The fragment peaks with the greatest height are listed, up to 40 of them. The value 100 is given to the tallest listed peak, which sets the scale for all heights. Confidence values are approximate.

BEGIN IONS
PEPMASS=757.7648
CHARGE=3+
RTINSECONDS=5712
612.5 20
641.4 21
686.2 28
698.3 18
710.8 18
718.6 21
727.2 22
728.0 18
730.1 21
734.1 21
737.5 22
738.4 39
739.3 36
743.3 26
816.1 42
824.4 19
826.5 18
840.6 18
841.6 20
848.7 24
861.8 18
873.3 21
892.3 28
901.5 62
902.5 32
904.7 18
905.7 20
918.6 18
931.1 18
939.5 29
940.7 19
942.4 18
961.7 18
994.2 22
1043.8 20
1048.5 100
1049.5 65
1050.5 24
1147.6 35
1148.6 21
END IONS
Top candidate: GQVLKDLKELVFYYLIMAK - confident, 99%
Modifications: none
Molecular formula: C109H175N23O27S
Calculated mass: 2270.2748 Da
Precursor error: -1.0 ppm
Intensity explained: 46%
Bond coverage: 8 of 18
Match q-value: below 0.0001
Neutral mass: 2270.273 Da
Peak assignments: y6 (738.4); y7 (901.5); y8 (1048.5); y9 (1147.6); y13 2+ (816.1); y16 2+ (994.2); y17 2+ (1043.8); b6 (641.4); b11 2+ (612.5); b15 2+ (905.7); y7 13C (902.5); y8 13C (1049.5); y9 13C (1148.6)

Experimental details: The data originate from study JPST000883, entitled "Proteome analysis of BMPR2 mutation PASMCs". Taxon: Mus musculus. The proteins were cleaved with trypsin. Note that the instrument was Orbitrap Fusion ETD. Low-resolution MS/MS; allow 0.5 m/z on fragment masses.